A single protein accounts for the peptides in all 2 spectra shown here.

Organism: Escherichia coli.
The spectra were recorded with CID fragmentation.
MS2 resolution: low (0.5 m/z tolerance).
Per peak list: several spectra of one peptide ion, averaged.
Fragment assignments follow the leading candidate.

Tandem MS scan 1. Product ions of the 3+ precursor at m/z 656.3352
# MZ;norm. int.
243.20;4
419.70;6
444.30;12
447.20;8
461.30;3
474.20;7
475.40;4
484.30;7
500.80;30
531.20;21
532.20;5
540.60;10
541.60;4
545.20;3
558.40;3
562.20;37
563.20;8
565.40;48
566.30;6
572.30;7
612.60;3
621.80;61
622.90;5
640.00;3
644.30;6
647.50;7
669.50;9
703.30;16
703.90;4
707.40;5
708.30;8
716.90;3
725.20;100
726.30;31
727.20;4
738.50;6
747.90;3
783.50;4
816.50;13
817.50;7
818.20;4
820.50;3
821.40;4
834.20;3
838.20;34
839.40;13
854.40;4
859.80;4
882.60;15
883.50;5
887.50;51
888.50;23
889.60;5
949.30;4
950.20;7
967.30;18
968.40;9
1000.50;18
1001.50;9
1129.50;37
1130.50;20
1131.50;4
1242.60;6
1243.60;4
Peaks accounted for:
- y4, 447.20
- y5 +D, 562.20
- y6 +Y, 725.20
- y7 +L, 838.20
- y7(2+), 419.70
- y8 +E, 967.30
- y8(2+), 484.30
- y9(2+) +I, 540.60
- b5, 572.30
- b6 +P, 669.50
- b7 +F, 816.50
- b8 +A, 887.50
- b8(2+), 444.30
- b9 +I, 1000.50
- b9(2+), 500.80
- b10 +E, 1129.50
- b10(2+), 565.40
- b11 +L, 1242.60
- b11(2+), 621.80
- b12(2+) +Y, 703.30
- b15(2+) +DNE, 882.60
- y5-NH3, 545.20
- y6-NH3, 708.30
- y7-NH3, 821.40
- y5 M+1, 563.20
- y6 M+1, 726.30
- b7 M+1, 817.50
- b8 M+1, 888.50
- y8 M+1, 968.40
- b9 M+1, 1001.50
- b10 M+1, 1130.50
- b11 M+1, 1243.60
Plausible peptides:
1) Q(-17.03)PLHIPFAIELYDNEGK (99%)

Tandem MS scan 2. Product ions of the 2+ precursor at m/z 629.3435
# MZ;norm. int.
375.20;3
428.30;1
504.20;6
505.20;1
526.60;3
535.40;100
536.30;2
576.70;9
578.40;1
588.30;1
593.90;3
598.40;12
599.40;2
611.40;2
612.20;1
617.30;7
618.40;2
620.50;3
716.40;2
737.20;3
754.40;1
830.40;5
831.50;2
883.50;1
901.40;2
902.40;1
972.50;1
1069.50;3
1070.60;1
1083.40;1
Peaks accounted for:
- y3 +TVR, 375.20
- y4 +E, 504.20
- y5 +L, 617.30
- y7 +NV, 830.40
- y8 +A, 901.40
- y10 +PA, 1069.50
- y10(2+), 535.40
- b8, 754.40
- b8-NH3, 737.20
- prec-H2O(2+), 620.50
- y4 M+1, 505.20
- y5 M+1, 618.40
- y7 M+1, 831.50
- y8 M+1, 902.40
- y10 M+1, 1070.60
Plausible peptides:
1) TSPAANVLETVR (99%)

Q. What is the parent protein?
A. Aminopeptidase N (pepN, P04825).

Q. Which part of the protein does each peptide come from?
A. QPLHIPFAIELYDNEGK (479-495), TSPAANVLETVR (755-766).

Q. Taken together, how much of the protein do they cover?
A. 29 of 870 amino acid residues (3%).